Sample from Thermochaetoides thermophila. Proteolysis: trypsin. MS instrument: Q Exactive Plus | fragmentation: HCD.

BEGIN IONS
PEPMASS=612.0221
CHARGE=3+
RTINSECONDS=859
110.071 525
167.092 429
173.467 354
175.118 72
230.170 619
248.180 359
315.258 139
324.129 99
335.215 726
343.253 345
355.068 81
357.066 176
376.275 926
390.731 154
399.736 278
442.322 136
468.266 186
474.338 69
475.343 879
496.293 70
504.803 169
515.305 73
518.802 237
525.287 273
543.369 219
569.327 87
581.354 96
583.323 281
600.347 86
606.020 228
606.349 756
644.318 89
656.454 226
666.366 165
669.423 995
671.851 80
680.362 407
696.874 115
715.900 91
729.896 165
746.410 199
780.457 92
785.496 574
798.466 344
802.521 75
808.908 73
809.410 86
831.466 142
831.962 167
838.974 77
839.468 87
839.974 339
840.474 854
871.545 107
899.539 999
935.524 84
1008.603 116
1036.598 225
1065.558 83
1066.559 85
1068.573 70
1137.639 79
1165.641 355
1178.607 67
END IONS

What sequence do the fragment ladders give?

The precursor ion at m/z 612.0221 carries charge 3+, so its neutral mass is 1833.044 Da.

y fragments, read from the C-terminus, starting with one water and one proton (19.018):
y1 376.275: +357.257 = K(+229.16)
y2 475.343: +99.068 = V
y3 669.423: +194.080 = H(+57.02)
y4 798.466: +129.043 = E
y5 935.524: +137.058 = H
y7 1178.607: +243.083 = a gap that may be D + Q, or E + N, or G + W (this step gives no order)
From the last y ion to the intact peptide (MH+): 655.44 = a gap that this step does not resolve

The b-ion series, read from the N-terminus, with a start of 1.007 (one proton):
b1 343.253: +342.246 = L/I with the terminal +229.16
b2 442.322: +99.069 = V
b3 543.369: +101.047 = T
b4 656.454: +113.085 = L/I
b5 785.496: +129.042 = E
b6 899.539: +114.043 = N
b7 1036.598: +137.059 = H
b8 1165.641: +129.043 = E
From the last b ion up to MH+ less water: 650.40 = a gap that this step does not resolve

The sequence assigned to this spectrum is (+229.16)-IVTLENHEH(+57.02)VK(+229.16), and its computed mass is 1833.051 Da. Telling L from I takes more than these masses.

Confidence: very likely
What each peak is:
- imm(H), 110.071
- tag ion, 230.170
- a1, 315.258
- EH(+57.02) internal, 324.129
- y3^2+, 335.215
- b1, 343.253
- y1, 376.275
- y4-18^2+, 390.731
- y4^2+, 399.736
- b2, 442.322
- y5^2+, 468.266
- y2, 475.343
- b7^2+, 518.802
- y6^2+, 525.287
- b3, 543.369
- b8^2+, 583.323
- prec-18^3+, 606.020
- prec-17^3+, 606.349
- b4, 656.454
- y3, 669.423
- b9-17^2+, 671.851
- b9^2+, 680.362
- y9^2+, 696.874
- b10^2+, 729.896
- y10^2+, 746.410
- y4-18, 780.457
- b5, 785.496
- y4, 798.466
- a6, 871.545
- b6, 899.539
- y5, 935.524
- a7, 1008.603
- b7, 1036.598
- a8, 1137.639
- b8, 1165.641
- y7, 1178.607